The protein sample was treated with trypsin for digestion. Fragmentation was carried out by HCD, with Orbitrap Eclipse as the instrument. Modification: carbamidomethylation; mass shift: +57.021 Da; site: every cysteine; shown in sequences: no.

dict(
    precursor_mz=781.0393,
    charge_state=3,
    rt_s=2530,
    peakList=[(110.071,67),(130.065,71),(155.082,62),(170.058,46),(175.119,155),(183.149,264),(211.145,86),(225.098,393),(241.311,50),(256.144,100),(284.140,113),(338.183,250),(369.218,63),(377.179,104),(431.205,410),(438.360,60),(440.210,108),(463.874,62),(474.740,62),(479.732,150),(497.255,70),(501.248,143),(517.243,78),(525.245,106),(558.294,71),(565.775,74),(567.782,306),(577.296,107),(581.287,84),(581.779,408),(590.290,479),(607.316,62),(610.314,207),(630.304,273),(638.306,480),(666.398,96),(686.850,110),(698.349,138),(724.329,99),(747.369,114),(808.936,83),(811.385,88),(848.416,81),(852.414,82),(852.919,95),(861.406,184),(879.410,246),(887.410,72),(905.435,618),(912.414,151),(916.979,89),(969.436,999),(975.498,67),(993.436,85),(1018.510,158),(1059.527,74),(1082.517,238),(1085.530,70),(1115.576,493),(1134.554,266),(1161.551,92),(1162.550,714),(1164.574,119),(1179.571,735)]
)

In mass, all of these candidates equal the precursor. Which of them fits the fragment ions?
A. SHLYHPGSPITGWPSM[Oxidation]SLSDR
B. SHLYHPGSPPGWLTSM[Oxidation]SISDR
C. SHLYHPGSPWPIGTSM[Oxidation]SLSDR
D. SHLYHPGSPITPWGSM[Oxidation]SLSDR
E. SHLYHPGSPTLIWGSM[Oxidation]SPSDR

Answer: C
Matching b and y ions: 11 for A, 13 for B, 20 for C, 11 for D and 9 for E.

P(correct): 99%
What each peak is: imm. H = 110.07; int. PG = 155.08; y1 = 175.12; int. PI-CO = 183.15; int. PI = 211.15; b2 = 225.10; int. PW-CO = 256.14; int. PW = 284.14; b3 = 338.18; y3 = 377.18; b8-H2O^2+ = 431.21; b8^2+ = 440.21; b9-H2O^2+ = 479.73; b4 = 501.25; int. PGSPW = 525.25; y11-CH4SO^2+ = 558.29; y5 = 577.30; y11-H2O^2+ = 581.29; b10^2+ = 581.78; y11^2+ = 590.29; a5 = 610.31; b11^2+ = 630.30; b5 = 638.31; b12^2+ = 686.85; y6 = 724.33; y7-CH4SO = 747.37; y8-CH4SO = 848.42; y16^2+ = 852.41; y16^2+ iso1 = 852.92; b8-H2O = 861.41; b8 = 879.41; y9-CH4SO = 905.44; y8 = 912.41; y9 = 969.44; y10 = 1082.52; y11-CH4SO = 1115.58; a10 = 1134.55; y11-H2O = 1161.55; b10 = 1162.55; y11 = 1179.57